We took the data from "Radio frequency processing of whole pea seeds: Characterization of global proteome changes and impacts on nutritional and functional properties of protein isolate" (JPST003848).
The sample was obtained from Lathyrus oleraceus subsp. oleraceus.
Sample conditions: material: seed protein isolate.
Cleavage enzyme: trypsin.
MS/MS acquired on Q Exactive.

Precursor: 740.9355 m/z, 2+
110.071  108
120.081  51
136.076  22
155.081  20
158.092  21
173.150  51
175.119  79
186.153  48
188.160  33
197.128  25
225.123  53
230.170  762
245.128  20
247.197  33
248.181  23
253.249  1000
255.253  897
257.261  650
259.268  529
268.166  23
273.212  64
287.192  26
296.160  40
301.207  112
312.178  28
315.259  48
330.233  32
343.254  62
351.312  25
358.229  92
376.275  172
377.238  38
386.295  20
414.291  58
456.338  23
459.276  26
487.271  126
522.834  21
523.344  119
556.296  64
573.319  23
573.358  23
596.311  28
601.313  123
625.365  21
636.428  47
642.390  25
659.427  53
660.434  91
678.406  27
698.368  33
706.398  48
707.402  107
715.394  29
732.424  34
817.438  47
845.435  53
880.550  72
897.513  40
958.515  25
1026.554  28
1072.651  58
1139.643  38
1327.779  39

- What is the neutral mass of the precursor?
  The expression (m/z − 1.00728) × 2 evaluates to 1479.856 Da.

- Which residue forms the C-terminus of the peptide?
  Lysine, i.e. K.

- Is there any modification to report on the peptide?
  Yes. On the peptide: a TMT 6/10/11-plex tag on the N-terminus and a TMT 6/10/11-plex tag on K8.

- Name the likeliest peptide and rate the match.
  [TMT6plex]-QENPFIFK[TMT6plex]
Conf.: firm, 99%
Next best: none

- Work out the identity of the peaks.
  {"376.275": "y1", "523.344": "y2", "636.428": "y3", "880.550": "y5", "358.229": "b1", "487.271": "b2", "601.313": "b3", "698.368": "b4", "845.435": "b5", "958.515": "b6", "330.233": "a1", "459.276": "a2", "573.319": "a3", "817.438": "a5", "732.424": "p-NH3++", "120.081": "imm. F", "230.170": "intact tag"}

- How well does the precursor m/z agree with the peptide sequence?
  Computed m/z 740.9318, giving +4.9 ppm error.

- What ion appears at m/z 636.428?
  For m/z 636.428, the assignment is y3: the last 3 residues (IFK), charge 1+.

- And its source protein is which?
  Provicilin (P02854, Pisum sativum), residues 19 to 26 (not unique: other genes encoding it, 9).